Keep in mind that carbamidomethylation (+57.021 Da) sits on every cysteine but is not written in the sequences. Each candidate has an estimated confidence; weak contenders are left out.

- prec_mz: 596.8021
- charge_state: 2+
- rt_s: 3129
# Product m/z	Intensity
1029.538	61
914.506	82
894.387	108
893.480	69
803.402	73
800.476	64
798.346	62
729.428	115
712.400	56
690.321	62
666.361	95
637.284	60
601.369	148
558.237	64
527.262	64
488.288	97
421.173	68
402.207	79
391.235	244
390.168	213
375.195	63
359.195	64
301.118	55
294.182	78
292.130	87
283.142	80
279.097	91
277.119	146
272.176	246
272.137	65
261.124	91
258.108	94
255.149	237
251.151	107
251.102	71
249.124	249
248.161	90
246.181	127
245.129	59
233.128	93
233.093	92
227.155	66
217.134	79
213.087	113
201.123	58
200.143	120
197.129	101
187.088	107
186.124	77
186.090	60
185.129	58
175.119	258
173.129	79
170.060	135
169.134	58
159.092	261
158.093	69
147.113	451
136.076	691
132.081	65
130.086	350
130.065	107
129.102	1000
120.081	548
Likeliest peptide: YDNAQLLAER
Posterior probability: 99%
PTMs: none | Explained intensity: 21% | Cleavages seen: 8 of 9 | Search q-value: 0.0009 | Protein match: Cytoplasmic filament protein A (cfpA, Q73PF7) | Location: 393-402 | Taxon: Treponema denticola
Fragment ions: 136.076 is Imm-Y; 158.093 is y1-NH3+; 175.119 is y1+; 251.102 is a2+; 279.097 is b2+; 375.195 is y3+; 488.288 is y4+; 601.369 is y5+; 712.400 is y6-NH3+; 729.428 is y6+; 800.476 is y7+; 914.506 is y8+; 1029.538 is y9+

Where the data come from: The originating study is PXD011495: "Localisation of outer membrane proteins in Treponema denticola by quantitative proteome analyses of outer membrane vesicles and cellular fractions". The sample material stems from Treponema denticola ATCC 35405. Recorded for this sample: strain: ATCC 35405. The digest was prepared with trypsin. Fragmentation: HCD; instrument: Q Exactive.